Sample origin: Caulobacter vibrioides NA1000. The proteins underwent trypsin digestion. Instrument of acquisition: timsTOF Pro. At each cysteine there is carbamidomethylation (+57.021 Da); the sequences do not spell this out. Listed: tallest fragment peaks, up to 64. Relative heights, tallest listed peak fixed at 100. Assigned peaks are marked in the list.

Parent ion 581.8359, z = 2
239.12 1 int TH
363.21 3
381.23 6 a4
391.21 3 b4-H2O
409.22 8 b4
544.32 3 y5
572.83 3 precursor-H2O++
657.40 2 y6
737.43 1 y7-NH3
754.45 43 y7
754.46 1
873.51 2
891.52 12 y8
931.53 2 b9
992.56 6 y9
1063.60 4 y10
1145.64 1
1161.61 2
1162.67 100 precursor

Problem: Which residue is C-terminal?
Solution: Arginine, R.

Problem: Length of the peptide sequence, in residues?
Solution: 11 residues in total.

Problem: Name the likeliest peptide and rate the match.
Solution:
1. VATHPIQALGR (99%)

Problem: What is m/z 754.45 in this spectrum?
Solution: The identity of the m/z 754.45 peak is y7: the last 7 residues (PIQALGR), charge 1+.

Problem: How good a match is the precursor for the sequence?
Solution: -3.9 ppm, based on a calculated m/z of 581.8382.